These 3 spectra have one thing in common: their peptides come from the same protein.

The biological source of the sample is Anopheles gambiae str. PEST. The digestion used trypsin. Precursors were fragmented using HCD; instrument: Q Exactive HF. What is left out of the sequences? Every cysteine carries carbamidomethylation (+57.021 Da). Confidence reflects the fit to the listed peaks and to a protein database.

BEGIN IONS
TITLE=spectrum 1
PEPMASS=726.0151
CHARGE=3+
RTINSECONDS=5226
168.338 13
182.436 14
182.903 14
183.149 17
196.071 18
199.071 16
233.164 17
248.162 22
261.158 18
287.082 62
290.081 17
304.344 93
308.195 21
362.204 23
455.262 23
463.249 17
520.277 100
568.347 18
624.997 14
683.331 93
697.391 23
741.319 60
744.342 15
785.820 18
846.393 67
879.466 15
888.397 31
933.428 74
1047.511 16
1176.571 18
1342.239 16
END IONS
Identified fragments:
| m/z | ion |
|---|---|
| 233.164 | int(IF-CO) |
| 248.162 | y2 |
| 261.158 | int(IF) |
| 287.082 | b3-H2O |
| 290.081 | int(CE) |
| 308.195 | int(PPI) |
| 362.204 | y3 |
| 455.262 | int(PPIF) |
| 463.249 | y4 |
| 520.277 | y5 |
| 568.347 | int(PPIFL) |
| 683.331 | y6 |
| 697.391 | int(PPIFLE) |
| 741.319 | b7 |
| 846.393 | y7 |
| 888.397 | b8 |
| 933.428 | y8 |
Ranked matches: {"GSCEPPIFLELSYYGTNTK": 0.99}

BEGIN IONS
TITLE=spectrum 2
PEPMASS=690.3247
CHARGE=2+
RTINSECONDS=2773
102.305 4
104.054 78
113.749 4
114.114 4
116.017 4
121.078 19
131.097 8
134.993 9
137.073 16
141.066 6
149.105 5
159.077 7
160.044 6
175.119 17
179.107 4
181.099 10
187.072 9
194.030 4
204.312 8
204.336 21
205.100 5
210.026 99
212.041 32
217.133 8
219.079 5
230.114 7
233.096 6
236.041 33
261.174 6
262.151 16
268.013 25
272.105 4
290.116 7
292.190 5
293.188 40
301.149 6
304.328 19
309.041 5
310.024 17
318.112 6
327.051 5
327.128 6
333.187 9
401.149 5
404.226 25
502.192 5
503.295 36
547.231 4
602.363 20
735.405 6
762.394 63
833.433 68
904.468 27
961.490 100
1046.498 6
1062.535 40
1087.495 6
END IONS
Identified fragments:
| m/z | ion |
|---|---|
| 104.054 | imm M |
| 159.077 | a2 |
| 175.119 | y1 |
| 187.072 | b2 |
| 205.100 | int(MT-CO) |
| 230.114 | int(TGA) |
| 233.096 | int(MT) |
| 262.151 | y2 |
| 290.116 | a3 |
| 301.149 | int(TGAA) |
| 318.112 | b3 |
| 333.187 | y3 |
| 401.149 | b4-H2O |
| 404.226 | y4 |
| 503.295 | y5 |
| 602.363 | y6 |
| 762.394 | y7 |
| 833.433 | y8 |
| 904.468 | y9 |
| 961.490 | y10 |
| 1062.535 | y11 |
Ranked matches: {"ADMTGAACVVAASR": 0.99}

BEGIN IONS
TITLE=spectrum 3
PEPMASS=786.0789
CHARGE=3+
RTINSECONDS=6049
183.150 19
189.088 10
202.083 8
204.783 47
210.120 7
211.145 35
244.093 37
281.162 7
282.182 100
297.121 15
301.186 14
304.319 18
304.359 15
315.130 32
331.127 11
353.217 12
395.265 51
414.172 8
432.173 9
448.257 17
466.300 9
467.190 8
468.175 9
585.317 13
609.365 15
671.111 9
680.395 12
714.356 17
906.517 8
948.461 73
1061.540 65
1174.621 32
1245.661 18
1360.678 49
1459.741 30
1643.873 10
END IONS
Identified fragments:
| m/z | ion |
|---|---|
| 183.150 | int(PL-CO) |
| 189.088 | b2 |
| 202.083 | int(SN) |
| 211.145 | int(PL) |
| 244.093 | int(NE) |
| 282.182 | int(APL) |
| 297.121 | int(NEA-H2O) |
| 301.186 | y3 |
| 315.130 | int(NEA) |
| 331.127 | int(SNE) |
| 353.217 | int(APLA) |
| 395.265 | int(PLAL) |
| 432.173 | b4 |
| 448.257 | y4 |
| 585.317 | y5 |
| 714.356 | y6 |
| 948.461 | y8 |
| 1061.540 | y9 |
| 1174.621 | y10 |
| 1245.661 | y11 |
| 1360.678 | y12 |
| 1459.741 | y13 |
| 1643.873 | y15 |
Ranked matches: {"TSNEAPLALVDALLYAEHFGPK": 0.99}

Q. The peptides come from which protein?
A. Cytosol aminopeptidase (1281173, Q7PYI2).

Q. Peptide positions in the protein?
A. GSCEPPIFLELSYYGTNTK (268-286), ADMTGAACVVAASR (317-330), TSNEAPLALVDALLYAEHFGPK (376-397).

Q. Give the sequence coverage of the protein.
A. A total of 55 of 552 residues (10%).